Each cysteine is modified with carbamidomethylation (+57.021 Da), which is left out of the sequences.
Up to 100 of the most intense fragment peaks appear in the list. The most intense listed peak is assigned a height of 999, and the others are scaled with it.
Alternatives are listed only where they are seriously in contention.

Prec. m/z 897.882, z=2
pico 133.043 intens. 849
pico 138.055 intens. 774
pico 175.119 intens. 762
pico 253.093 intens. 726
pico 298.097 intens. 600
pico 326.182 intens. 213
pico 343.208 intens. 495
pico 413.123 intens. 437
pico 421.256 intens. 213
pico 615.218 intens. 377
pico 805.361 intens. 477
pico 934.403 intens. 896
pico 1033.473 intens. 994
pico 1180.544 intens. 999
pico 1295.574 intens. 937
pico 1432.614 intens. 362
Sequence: TTCHDFVECQSSPAR (99%)
Modified residues: only the fixed ones
Formula: C72H111N23O27S2
Matched intensity: 90%
Bonds covered: 8 of 14
Precursor neutral mass: 1793.749 Da
Order taken from the database: T1-C3, C9-S12, P13-A14
Peak labels: 133.043: imm C(cam); 175.119: y1; 253.093: int HD; 298.097: int CH; 326.182: y3-NH3; 343.208: y3; 413.123: int CHD; 615.218: b5; 805.361: y7; 934.403: y8; 1033.473: y9; 1180.544: y10; 1295.574: y11; 1432.614: y12

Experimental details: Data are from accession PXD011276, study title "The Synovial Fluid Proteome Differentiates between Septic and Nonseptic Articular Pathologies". Sample organism: Equus caballus. The sample: material: synovial fluid; health: osteoarthritis; extract: ProteoMiner low-abundance protein enrichment, on-bead tryptic digest. The enzyme used for digestion was trypsin. Run on Q Exactive.